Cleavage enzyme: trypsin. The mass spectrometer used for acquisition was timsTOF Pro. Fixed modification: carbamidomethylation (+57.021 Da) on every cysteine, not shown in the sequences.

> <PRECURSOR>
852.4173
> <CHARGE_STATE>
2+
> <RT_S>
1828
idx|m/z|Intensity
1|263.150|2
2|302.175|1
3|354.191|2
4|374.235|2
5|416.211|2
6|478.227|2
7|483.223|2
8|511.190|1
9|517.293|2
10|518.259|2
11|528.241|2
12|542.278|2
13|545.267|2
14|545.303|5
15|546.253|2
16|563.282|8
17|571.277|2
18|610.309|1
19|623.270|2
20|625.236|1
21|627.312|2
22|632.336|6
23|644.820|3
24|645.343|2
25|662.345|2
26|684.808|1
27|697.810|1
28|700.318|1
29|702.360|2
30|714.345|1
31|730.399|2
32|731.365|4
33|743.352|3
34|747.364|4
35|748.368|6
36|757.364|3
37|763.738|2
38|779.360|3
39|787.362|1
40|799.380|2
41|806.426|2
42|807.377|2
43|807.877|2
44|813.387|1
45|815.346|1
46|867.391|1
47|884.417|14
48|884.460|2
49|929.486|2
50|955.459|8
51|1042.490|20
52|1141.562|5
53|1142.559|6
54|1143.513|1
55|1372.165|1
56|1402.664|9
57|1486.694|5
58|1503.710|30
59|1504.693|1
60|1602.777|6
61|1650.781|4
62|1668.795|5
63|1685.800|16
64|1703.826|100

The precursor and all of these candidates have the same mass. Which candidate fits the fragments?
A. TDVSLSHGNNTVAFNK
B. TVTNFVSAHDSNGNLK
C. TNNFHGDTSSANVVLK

B, i.e. TVTNFVSAHDSNGNLK.

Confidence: 99%
Peak identities: b3 (302.175); y3 (374.235); b4 (416.211); y9²⁺ (478.227); b10-NH3²⁺ (528.241); b5-H2O (545.267); y5 (545.303); b5-NH3 (546.253); b5 (563.282); y11²⁺ (571.277); y6 (632.336); y12²⁺ (644.820); b6 (662.345); b7-H2O (731.365); y14-H2O²⁺ (743.352); y7 (747.364); b15²⁺ (779.360); y8-NH3 (867.391); y8 (884.417); y9 (955.459); y10 (1042.490); y11 (1141.562); y11 iso1 (1142.559); y13 (1402.664); y14-NH3 (1486.694); y14 (1503.710); y15 (1602.777); precursor (1703.826)